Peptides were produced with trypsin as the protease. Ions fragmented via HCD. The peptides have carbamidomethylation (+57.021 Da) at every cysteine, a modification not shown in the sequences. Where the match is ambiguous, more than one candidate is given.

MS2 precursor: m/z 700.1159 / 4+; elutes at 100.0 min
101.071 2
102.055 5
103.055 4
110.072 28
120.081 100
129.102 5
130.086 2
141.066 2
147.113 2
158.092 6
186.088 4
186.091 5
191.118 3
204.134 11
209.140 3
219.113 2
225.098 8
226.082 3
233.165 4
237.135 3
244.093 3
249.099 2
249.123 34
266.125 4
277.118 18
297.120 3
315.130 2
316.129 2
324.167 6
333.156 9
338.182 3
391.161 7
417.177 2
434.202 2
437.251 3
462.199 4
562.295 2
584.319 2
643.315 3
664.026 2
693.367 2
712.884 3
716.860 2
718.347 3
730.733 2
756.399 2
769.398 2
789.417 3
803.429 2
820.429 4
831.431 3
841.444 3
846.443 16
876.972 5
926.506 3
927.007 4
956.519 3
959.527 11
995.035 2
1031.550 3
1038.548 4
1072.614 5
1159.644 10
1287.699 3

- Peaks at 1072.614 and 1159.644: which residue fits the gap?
  The peaks are 87.030 apart, matching serine (S) with residue mass 87.032.

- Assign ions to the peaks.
  147.11 [y1 +K] | 204.13 [y2 +G] | 562.30 [y5 +RSD] | 789.42 [y7 +NI] | 846.44 [y8 +G] | 959.53 [y9 +L] | 1072.61 [y10 +L] | 1159.64 [y11 +S] | 1287.70 [y12 +Q] | 712.88 [y13(2+) +H] | 820.43 [y15(2+) +SQ] | 876.97 [y16(2+) +I] | 926.51 [y17(2+) +V] | 995.04 [y18(2+) +H] | 1038.55 [y19(2+) +S] | 277.12 [b2 +FE] | 391.16 [b3 +N] | 462.20 [b4 +A] | 129.10 [y1-H2O] | 130.09 [y1-NH3] | 249.12 [a2] | 434.20 [a4] | 158.09 [int(NA-CO)] | 186.09 [int(NA)] | 191.12 [int(AF-CO)] | 209.14 [int(HV-CO)] | 219.11 [int(AF)] | 225.10 [int(SH)] | 226.08 [int(EN-H2O)] | 237.14 [int(HV)] | 244.09 [int(EN)] | 266.13 [int(QH)] | 297.12 [int(ENA-H2O)] | 315.13 [int(ENA)] | 324.17 [int(SHV)] | 333.16 [int(NAF)] | 338.18 [int(LSH)] | 437.25 [int(LSHV)] | 101.07 [imm(Q)] | 102.06 [imm(E)] | 110.07 [imm(H)] | 120.08 [imm(F)] | 927.01 [y17(2+)+i]

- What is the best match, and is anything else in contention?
  #1 FENAFLSHVISQHQSLLGNIRSDGK	confident

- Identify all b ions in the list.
  b2, b3 and b4.

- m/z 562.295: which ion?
  The peak at m/z 562.295 belongs to y5, i.e. the last 5 residues (RSDGK), charge 1+.

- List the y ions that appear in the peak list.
  y1, y2, y5, y7, y8, y9, y10, y11, y12, y13, y15, y16, y17, y18 and y19.